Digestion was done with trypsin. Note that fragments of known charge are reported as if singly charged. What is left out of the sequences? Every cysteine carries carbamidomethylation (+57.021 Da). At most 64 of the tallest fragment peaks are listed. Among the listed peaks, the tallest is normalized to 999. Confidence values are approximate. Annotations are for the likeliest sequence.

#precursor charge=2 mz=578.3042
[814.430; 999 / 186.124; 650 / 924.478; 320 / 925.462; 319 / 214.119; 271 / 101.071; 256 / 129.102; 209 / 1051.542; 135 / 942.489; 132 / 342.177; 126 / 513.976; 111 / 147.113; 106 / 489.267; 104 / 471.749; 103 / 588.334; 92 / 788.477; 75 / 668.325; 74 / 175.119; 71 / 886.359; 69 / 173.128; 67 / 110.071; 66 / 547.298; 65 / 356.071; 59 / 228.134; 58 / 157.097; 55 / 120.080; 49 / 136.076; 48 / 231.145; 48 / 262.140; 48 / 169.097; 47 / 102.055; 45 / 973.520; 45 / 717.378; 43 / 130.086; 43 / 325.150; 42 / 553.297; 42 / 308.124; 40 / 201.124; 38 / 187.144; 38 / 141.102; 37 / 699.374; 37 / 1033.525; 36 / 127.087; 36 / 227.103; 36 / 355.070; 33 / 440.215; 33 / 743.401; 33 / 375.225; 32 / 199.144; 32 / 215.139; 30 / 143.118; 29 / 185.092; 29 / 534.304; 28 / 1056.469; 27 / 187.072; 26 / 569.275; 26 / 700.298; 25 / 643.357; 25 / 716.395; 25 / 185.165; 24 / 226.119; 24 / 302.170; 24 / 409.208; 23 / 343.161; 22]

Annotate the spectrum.
147.113: y1 +K
262.140: y2 +D
375.225: y3 +L
489.267: y4 +N
588.334: y5 +V
717.378: y6 +E
814.430: y7 +P
942.489: y8 +Q
471.749: y8²⁺
214.119: b2 +NV
342.177: b3 +Q
129.102: y1-H2O
130.086: y1-NH3
924.478: y8-H2O
925.462: y8-NH3
325.150: b3-NH3
186.124: a2
226.119: int. QP
227.103: int. PE
228.134: int. VQ
343.161: int. EVN
440.215: int. PEVN
553.297: int. PEVNL
668.325: int. PEVNLD
101.071: immonium Q
102.055: immonium E

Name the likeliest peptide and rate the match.
NVQPEVNLDK, almost certain, 99%